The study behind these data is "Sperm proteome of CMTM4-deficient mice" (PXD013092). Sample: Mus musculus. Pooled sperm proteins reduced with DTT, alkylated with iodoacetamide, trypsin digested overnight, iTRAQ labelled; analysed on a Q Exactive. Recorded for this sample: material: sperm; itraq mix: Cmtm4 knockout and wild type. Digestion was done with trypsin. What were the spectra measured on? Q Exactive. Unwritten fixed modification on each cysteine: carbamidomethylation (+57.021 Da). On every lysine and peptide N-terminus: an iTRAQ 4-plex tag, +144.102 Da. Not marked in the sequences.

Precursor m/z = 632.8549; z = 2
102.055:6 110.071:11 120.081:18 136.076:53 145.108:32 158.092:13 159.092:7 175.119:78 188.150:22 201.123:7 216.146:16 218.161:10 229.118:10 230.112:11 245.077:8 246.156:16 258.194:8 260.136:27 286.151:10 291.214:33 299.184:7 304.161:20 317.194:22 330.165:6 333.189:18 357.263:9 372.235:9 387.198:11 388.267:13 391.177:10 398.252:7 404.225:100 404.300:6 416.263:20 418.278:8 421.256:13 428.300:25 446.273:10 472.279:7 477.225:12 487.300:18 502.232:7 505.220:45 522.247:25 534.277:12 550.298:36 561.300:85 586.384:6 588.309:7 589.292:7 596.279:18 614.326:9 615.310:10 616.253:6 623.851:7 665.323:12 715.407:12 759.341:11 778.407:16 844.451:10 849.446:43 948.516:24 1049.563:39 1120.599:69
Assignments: {"y1": 175.119, "y3": 421.256, "y4": 550.298, "y5": 665.323, "y6": 778.407, "y7": 849.446, "y8": 948.516, "y9": 1049.563, "b1": 216.146, "b2": 317.194, "b3": 416.263, "b4": 487.300, "b6": 715.407, "b7": 844.451, "y1-NH3": 158.092, "y3-NH3": 404.225, "b2-H2O": 299.184, "b3-H2O": 398.252, "a1": 188.150, "a3": 388.267, "p-H2O^2": 623.851, "internal TV": 201.123, "internal LD": 229.118, "internal DE": 245.077, "imm(E)": 102.055, "imm(F)": 120.081, "tag ion": 145.108}
Call: ATVALDEVFR, 0.99
Modifications: only the fixed ones; Molecular formula: C54[13C]3H93N14[15N]O17; Calculated monoisotopic mass: 1263.6945 Da; Precursor mass error: +0.6 ppm; Matched intensity: 48%; Species: Mus musculus; Observed mass: 1263.695 Da; Order not shown by the fragments: V8-F9